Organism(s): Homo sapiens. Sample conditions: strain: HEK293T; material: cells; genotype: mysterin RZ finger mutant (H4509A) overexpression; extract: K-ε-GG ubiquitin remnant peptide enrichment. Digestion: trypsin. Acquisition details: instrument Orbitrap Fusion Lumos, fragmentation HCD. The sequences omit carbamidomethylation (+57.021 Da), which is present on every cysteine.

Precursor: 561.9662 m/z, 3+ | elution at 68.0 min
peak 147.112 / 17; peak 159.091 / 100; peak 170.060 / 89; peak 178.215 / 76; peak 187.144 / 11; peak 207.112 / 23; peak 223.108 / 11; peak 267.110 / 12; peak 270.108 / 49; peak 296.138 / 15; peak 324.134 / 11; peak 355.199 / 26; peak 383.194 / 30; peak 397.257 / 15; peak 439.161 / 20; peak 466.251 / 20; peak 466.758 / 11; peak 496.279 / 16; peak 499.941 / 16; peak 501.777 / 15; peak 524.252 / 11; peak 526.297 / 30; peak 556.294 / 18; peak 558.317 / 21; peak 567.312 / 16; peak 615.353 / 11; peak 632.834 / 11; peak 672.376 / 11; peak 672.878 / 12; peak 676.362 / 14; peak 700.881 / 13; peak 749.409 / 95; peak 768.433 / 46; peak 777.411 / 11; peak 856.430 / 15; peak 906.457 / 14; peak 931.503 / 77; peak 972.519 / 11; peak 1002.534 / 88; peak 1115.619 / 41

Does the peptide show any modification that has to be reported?
Yes, it carries a diglycine remnant of ubiquitin on K9.

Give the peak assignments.
147.11	y1+ +K
397.26	y3+ +HL
526.30	y4+ +E
768.43	y5+ +K[GG]
931.50	y6+ +Y
466.25	y6++
1002.53	y7+ +A
501.78	y7++
1115.62	y8+ +L
558.32	y8++
672.38	y10++ +DI
700.88	y11++ +G
749.41	y12++ +P
499.94	y12+++
556.29	precursor-NH3+++
267.11	internal EH
270.11	internal PGD
383.19	internal PGDI
496.28	internal PGDIL
567.31	internal PGDILA
159.09	imm. W
672.88	y10++ isotope

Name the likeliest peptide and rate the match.
WPGDILAYK[GG]EHLK
Probability correct: 99%